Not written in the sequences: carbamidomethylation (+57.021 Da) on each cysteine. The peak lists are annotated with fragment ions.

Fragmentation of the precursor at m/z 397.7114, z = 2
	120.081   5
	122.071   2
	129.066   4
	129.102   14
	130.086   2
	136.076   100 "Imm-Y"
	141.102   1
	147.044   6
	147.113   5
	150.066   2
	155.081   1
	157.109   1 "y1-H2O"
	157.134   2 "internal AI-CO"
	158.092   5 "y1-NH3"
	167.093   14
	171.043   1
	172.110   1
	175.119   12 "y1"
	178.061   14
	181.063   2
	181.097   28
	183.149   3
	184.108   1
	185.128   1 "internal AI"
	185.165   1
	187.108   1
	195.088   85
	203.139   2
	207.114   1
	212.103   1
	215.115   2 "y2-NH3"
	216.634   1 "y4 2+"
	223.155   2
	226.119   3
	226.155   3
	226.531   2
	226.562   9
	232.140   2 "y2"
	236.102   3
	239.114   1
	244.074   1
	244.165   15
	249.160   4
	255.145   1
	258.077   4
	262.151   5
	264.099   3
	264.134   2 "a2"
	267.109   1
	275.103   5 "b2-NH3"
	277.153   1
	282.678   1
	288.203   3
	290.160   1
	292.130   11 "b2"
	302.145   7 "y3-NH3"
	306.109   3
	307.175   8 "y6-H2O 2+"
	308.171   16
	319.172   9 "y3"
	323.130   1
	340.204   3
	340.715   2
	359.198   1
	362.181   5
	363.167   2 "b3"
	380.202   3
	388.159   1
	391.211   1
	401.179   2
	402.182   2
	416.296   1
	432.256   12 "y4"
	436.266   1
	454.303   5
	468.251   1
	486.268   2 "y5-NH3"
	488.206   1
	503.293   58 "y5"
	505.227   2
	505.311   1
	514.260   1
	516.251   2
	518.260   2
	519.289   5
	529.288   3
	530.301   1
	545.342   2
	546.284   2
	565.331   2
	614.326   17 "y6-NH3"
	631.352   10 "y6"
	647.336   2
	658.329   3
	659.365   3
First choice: YQAISGR
Conf.: 99%
PTMs: none | Calculated mass: 793.4083 Da | Precursor error: -0.0 ppm | Cleavages seen: 6 of 6 | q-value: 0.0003 | Protein: Cellobiose phosphorylase (Ferpe_0816, H9UBN9) | Protein's organism: Fervidobacterium pennivorans | Residues the ladder does not order: none

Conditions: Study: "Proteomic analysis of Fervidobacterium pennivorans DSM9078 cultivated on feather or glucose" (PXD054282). Material from Fervidobacterium pennivorans DSM 9078 was analysed. Digestion enzyme: trypsin. MS instrument: Orbitrap Exploris 480.